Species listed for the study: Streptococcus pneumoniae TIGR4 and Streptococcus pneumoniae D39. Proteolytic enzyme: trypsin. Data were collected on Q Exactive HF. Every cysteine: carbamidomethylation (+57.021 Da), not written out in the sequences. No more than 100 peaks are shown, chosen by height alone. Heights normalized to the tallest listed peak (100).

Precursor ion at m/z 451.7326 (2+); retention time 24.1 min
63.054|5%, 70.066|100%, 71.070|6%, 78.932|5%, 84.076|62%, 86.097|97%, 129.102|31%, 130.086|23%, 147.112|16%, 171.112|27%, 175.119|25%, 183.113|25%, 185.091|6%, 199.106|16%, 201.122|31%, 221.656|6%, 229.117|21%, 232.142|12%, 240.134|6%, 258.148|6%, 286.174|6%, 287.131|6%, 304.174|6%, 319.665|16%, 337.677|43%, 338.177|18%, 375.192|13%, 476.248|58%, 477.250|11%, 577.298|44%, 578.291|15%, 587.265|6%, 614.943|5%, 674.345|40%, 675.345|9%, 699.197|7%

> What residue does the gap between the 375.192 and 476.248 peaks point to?
The two peaks differ by 101.056; this matches threonine (T), residue mass 101.048.

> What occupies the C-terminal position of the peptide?
Residue: arginine (R).

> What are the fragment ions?
70.07 imm(P), 71.07 imm(P) isotope, 86.10 imm(L/I), 171.11 internal PT-CO, 175.12 y1, 199.11 internal PT, 201.12 a2, 229.12 b2, 287.13 y2-NH3, 337.68 y6++, 338.18 y6++ isotope, 375.19 y3, 476.25 y4, 477.25 y4 isotope, 577.30 y5, 674.35 y6, 675.35 y6 isotope

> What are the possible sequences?
IDPTTAER (very high)

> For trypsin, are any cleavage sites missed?
Missed cleavages: none.

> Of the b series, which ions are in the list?
b2.

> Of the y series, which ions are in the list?
y1, y3, y4, y5 and y6.